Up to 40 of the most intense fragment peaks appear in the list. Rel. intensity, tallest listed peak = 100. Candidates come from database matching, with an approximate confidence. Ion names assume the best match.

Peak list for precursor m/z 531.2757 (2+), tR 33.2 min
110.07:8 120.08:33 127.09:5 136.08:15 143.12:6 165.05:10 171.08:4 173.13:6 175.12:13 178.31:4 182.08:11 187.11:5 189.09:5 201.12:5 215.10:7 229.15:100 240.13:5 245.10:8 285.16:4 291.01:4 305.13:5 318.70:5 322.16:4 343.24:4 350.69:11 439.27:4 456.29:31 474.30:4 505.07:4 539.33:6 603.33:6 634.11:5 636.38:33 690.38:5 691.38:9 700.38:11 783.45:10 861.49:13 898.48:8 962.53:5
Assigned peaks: [(120.08, "Imm-F"), (175.12, "y1+"), (187.11, "a2+"), (215.10, "b2+"), (318.70, "y6-CH4SO++"), (350.69, "y6++"), (439.27, "y4-NH3+"), (456.29, "y4+"), (539.33, "y5-CH4SO+"), (603.33, "y5+"), (636.38, "y6-CH4SO+"), (700.38, "y6+"), (783.45, "y7-CH4SO+"), (898.48, "y8-CH4SO+")]
Top candidate: VDFPM[Oxidation]PAIR (99%)
Modifications: oxidation on M5 | Calculated monoisotopic mass: 1060.5376 Da | Error: -0.7 ppm | Share of listed intensity explained: 41% | Bond coverage: 5 of 8 | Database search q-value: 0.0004 | Observed mass: 1060.537 Da

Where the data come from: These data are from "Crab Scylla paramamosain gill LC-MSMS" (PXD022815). The material is from Scylla paramamosain. Peptides were generated by digestion with trypsin. Fragmentation was carried out by HCD, with Orbitrap Fusion Lumos as the instrument.